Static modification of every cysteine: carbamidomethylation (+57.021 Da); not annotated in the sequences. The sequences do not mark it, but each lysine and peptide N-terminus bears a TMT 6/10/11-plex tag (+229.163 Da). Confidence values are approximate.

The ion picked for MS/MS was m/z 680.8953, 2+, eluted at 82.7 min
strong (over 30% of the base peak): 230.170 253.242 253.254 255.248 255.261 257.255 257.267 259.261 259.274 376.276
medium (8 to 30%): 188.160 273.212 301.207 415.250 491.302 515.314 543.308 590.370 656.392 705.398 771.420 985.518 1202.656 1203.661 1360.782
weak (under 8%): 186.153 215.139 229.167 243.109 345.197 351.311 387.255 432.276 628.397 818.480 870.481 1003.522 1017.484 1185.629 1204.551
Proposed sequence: ANQIDVDK
Estimated probability: 0.99
PTMs: only the fixed ones
Formula: C53[13C]8H103N13[15N]2O19
Explained intensity: 35%
Backbone bonds with an ion: 7 of 7
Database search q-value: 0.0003
Neutral mass: 1359.776 Da
Order not shown by the fragments: none
Fragment annotation:
- 230.170: intact tag
- 273.212: a1
- 301.207: b1
- 376.276: y1
- 387.255: a2
- 415.250: b2
- 491.302: y2
- 515.314: a3
- 543.308: b3
- 590.370: y3
- 628.397: a4
- 656.392: b4
- 705.398: y4
- 771.420: b5
- 818.480: y5
- 870.481: b6
- 985.518: b7
- 1360.782: parent

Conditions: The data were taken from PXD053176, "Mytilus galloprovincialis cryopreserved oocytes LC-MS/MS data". This one is from Mytilus galloprovincialis. Recorded for this sample: material: oocytes; multiplexed conditions: seawater control, DMSO 1.5 M, ethylene glycol 1.5 M, each cryoprotectant with flash freezing or monitored slow freezing; fraction: 3. The sample was digested using trypsin. Mass spectrometer used: LTQ Orbitrap Elite.